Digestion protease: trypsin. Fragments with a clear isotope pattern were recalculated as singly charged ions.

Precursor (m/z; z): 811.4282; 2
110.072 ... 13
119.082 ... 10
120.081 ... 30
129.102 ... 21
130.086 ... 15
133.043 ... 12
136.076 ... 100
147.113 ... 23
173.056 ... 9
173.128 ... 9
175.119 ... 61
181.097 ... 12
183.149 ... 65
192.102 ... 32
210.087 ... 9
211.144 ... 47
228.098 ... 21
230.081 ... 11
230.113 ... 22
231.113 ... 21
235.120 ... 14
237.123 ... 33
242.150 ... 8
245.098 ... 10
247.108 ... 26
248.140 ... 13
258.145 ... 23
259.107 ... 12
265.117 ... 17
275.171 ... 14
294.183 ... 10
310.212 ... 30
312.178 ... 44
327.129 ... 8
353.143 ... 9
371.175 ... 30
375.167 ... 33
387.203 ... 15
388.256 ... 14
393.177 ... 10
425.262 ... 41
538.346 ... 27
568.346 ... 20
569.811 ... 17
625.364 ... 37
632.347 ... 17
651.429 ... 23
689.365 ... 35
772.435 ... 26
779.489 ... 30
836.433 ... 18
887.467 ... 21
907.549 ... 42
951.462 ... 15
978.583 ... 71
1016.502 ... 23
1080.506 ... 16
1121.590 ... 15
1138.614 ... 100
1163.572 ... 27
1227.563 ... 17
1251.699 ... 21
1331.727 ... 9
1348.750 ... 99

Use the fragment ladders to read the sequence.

At charge 2+, a precursor m/z of 811.4282 gives a neutral mass of 1620.842 Da.

y series, reading in from the C-terminus, initial value water plus a proton (19.018):
y1 175.119: +156.101 = R
y2 312.178: +137.059 = H
y3 425.262: +113.084 = L/I
y4 538.346: +113.084 = L/I
y5 651.429: +113.083 = L/I
y6 779.489: +128.060 = Q
y7 907.549: +128.060 = Q
y8 978.583: +71.034 = A
y9 1138.614: +160.031 = C(+57.02)
y10 1251.699: +113.085 = L/I
y11 1348.750: +97.051 = P
Last y ion to MH+: 273.10 = a gap consistent with C(+57.02) + L/I, or S + W

Putting the steps together: {273.10}PLC(cam)AQQLLLHR. This is not a full sequence. Each L may be isoleucine.

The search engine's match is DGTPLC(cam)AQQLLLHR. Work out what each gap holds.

DGT accounts for the 273.10 gap (calc. 273.096).
Its calculated mass is 1620.841 Da, and the precursor gives 1620.842.

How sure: secure
Assignments:
  110.072 immonium H
  133.043 immonium C(cam)
  173.056 b2
  175.119 y1
  312.178 y2
  353.143 b4-H2O
  371.175 PLC(cam) internal
  425.262 y3
  538.346 y4
  569.811 y9^2
  651.429 y5
  779.489 y6
  907.549 y7
  978.583 y8
  1121.590 y9-NH3
  1138.614 y9
  1251.699 y10
  1331.727 y11-NH3
  1348.750 y11